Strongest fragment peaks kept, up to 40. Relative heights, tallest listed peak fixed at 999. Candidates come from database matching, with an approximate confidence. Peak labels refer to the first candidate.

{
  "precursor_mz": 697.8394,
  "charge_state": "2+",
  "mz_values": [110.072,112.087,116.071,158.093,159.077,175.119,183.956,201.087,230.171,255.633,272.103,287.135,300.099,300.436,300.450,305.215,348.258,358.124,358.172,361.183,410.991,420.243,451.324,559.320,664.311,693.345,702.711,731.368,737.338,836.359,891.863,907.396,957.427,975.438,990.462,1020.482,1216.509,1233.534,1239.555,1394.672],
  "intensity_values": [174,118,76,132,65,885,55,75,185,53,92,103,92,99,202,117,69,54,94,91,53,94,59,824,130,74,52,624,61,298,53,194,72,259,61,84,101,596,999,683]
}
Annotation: y1 +R 175.119 | y5 559.320 | y7 +GD 731.368 | y9 +ED 975.438 | b1 +(tmtpro)-D 420.243 | b3 +ED 664.311 | b5 +GD 836.359 | b6 +A 907.396 | b7 +L 1020.482 | y1-NH3 158.093 | y2-NH3 287.135 | y3-NH3 358.172 | y9-H2O 957.427 | parent 1394.672 | internal-AE 201.087 | Imm-R-NH3 112.087 | whole tag 305.215
Candidate peptides:
- (tmtpro)-DEDGDALAER (99%)
Precursor mass error: -0.2 ppm; Bonds covered: 6 of 9; Protein match: Uncharacterized protein FAM241A (FAM241A, Q8N8J7); Location: 17-26; Measured neutral mass: 1393.664 Da; Order taken from the database: E2-D3, G4-D5, A8-E9

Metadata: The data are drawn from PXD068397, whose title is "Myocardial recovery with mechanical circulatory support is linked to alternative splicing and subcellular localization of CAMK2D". The biological source of the sample is Homo sapiens. Protease: trypsin. The instrument in this experiment was Q Exactive HF-X. The peak lists were processed by MaxQuant, which moves fragments of known charge to their 1+ m/z.